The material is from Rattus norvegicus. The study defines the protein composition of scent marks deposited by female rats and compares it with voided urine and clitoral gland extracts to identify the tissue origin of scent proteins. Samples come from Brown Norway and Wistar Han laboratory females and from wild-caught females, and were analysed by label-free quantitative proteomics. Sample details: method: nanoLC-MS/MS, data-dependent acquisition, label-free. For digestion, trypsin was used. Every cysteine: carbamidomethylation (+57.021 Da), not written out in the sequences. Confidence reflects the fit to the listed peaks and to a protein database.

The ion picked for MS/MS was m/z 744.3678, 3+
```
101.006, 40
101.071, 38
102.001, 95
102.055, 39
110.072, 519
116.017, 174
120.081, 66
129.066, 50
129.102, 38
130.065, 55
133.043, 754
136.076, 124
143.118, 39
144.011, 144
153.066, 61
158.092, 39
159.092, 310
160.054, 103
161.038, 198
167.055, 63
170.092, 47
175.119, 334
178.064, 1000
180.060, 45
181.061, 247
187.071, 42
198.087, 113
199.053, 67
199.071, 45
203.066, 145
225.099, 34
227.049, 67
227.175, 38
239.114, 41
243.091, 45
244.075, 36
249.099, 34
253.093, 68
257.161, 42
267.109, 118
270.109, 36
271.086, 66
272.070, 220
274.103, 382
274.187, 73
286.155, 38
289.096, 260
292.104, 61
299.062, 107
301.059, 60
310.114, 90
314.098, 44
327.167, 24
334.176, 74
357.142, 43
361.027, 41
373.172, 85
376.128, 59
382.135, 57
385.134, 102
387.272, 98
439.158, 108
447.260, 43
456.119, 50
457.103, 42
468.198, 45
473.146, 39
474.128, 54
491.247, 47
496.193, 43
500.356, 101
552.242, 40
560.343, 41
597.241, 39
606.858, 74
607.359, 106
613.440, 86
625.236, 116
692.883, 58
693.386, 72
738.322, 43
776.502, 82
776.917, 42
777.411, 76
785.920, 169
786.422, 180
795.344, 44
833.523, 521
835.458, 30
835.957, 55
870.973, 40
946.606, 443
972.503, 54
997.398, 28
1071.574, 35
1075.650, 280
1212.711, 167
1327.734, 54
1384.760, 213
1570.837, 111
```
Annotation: a1 133.04, y7 833.52, imm(H) 110.07, y8 946.61, int SDA 274.10, y1 175.12, imm(W) 159.09, y9 1075.65, b2 289.10, b2-NH3 272.07, y12 1384.76, y13 2+ isotope 786.42, y13 2+ 785.92, y10 1212.71, int SD 203.07, imm(Y) 136.08, int HE 267.11, y13 1570.84, int GDHE 439.16, y10 2+ isotope 607.36, y4 500.36, y3 387.27, int GDH 310.11, y5 613.44, int SDAV 373.17, y6 776.50, y13-NH3 2+ 777.41, int IGY 334.18, y10 2+ 606.86, y2 274.19, y12 2+ isotope 693.39, int DH 253.09, b2-H2O 271.09, b3 376.13, y12 2+ 692.88, int DHE 382.14, y14 2+ isotope 835.96, y11 1327.73, b4-NH3 474.13, int WGDH 496.19, int IGYL 447.26, y2-NH3 257.16, int DA 187.07, y13-H2O 2+ 776.92, int HE-CO 239.11, y15 2+ 870.97, y1-NH3 158.09, imm(E) 102.06, b4-H2O 473.15, int LL 227.18, int VW 286.16, imm(Q) 101.07, int HE-H2O 249.10, int DH-CO 225.10, y14 2+ 835.46
Best hit: CQSDAVWGDHEIGYLLLVR
P(correct): 0.99
Alternatives: none close
Modifications: only the fixed ones
Calculated monoisotopic mass: 2230.0841 Da
Error: -1.1 ppm
Backbone bonds with an ion: 17 of 18
Neutral mass: 2230.082 Da
Order not fixed by the main ion series: C1-Q2